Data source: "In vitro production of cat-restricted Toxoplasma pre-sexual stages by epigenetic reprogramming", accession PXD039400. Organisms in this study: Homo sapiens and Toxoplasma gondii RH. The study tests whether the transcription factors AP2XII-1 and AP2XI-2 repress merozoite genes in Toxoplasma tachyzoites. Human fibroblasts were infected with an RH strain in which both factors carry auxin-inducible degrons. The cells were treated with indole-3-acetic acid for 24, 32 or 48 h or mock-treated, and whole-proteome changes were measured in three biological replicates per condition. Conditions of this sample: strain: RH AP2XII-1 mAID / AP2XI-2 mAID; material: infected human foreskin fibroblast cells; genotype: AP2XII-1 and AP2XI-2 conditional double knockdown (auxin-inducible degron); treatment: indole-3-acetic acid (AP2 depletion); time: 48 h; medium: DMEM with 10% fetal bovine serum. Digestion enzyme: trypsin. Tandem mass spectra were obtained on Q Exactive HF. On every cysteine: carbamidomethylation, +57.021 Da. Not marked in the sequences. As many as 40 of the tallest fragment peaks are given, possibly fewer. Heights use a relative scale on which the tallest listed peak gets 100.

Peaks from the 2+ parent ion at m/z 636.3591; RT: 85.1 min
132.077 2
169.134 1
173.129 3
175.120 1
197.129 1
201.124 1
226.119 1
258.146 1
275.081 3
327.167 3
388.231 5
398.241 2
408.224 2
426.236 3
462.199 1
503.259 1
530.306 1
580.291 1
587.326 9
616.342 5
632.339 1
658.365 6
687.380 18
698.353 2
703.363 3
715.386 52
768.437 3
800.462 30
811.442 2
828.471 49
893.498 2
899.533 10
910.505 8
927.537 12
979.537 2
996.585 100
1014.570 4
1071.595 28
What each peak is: [(175.120, "y1 +R"), (530.306, "y5"), (587.326, "y6 +G"), (658.365, "y7 +A"), (715.386, "y8 +G"), (828.471, "y9 +I"), (927.537, "y10 +V"), (1014.570, "y11 +S"), (1071.595, "y12 +G"), (201.124, "b2 +SI"), (258.146, "b3 +G"), (698.353, "y8-NH3"), (811.442, "y9-NH3"), (910.505, "y10-NH3"), (327.167, "b4-H2O"), (426.236, "b5-H2O"), (173.129, "a2")]
ID: SIGSVIGAGGANLR
Posterior probability: 0.99
Competing matches: none
Modifications: none
Formula: C53H94N18O18
Matched intensity: 49%
Backbone bonds with an ion: 9 of 13
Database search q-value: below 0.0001
From protein: FUSE-binding protein 2 / KH-type splicing regulatory protein (BN1205_037620, B6KT44)
Protein positions: 406-419
Taxon: Toxoplasma gondii
Neutral mass: 1270.704 Da